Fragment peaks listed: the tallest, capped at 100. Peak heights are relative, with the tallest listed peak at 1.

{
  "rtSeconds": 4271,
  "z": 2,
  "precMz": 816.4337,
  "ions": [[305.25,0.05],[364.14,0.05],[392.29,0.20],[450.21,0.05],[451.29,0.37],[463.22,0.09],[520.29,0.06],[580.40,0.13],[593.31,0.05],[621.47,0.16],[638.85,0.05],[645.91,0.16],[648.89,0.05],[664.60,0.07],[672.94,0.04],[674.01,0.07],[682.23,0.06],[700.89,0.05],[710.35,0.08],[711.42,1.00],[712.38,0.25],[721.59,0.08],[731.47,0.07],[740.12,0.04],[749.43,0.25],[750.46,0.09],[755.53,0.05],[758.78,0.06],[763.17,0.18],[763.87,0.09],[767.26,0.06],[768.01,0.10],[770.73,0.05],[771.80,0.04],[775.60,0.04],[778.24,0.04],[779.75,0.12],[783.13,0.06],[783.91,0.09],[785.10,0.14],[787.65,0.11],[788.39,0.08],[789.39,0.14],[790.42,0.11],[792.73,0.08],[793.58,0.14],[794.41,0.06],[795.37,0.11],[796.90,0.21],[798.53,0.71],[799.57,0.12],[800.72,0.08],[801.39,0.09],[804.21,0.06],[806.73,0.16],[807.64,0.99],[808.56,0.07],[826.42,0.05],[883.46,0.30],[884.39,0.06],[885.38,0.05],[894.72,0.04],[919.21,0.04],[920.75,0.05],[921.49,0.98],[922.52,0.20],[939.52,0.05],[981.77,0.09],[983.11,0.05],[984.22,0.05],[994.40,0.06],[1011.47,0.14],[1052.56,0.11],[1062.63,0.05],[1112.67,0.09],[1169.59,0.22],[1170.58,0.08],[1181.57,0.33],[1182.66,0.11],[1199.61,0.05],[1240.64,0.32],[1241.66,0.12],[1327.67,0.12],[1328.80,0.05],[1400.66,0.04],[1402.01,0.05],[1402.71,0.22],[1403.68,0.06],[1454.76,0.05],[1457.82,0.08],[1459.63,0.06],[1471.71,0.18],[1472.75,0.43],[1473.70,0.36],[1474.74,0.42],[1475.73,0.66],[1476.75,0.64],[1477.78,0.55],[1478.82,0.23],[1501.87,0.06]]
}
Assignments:
| m/z | ion |
|---|---|
| 392.29 | b1 |
| 451.29 | y1 |
| 463.22 | b2 |
| 520.29 | b3 |
| 580.40 | y2 |
| 593.31 | a4 |
| 621.47 | b4 |
| 711.42 | y3 |
| 712.38 | y3 13C |
| 731.47 | b5-H2O |
| 749.43 | b5 |
| 750.46 | b5 13C |
| 788.39 | b6-H2O |
| 789.39 | b6-NH3 |
| 807.64 | parent-H2O(2+) |
| 826.42 | y4 |
| 883.46 | y5 |
| 884.39 | y5 13C |
| 921.49 | b7 |
| 922.52 | b7 13C |
| 994.40 | y6-NH3 |
| 1011.47 | y6 |
| 1052.56 | b8 |
| 1112.67 | y7 |
| 1169.59 | y8 |
| 1170.58 | y8 13C |
| 1181.57 | b9 |
| 1182.66 | b9 13C |
| 1240.64 | y9 |
| 1241.66 | y9 13C |
Sequence: [TMTpro]-SAGTQGDMEK[TMTpro]
Probability: 0.99
Modifications: a TMTpro tag on the N-terminus and a TMTpro tag on K10 | Chemical formula: C55[13C]14H116N14[15N]4O24S | Theoretical neutral mass: 1630.8482 Da | Error: +2.9 ppm | Explained intensity: 44% | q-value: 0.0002 | Species: Homo sapiens | Order not fixed by the main ion series: none

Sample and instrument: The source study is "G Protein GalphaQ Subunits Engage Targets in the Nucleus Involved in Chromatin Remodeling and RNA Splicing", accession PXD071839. Origin (species): Homo sapiens. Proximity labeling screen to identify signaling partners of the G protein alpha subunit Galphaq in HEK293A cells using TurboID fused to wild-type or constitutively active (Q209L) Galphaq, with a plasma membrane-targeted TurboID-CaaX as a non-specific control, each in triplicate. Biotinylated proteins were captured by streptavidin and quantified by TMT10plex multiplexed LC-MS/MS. enzyme=trypsin. Run on Orbitrap Fusion, fragmented with CID. Fragment m/z values are accurate only to about 0.5.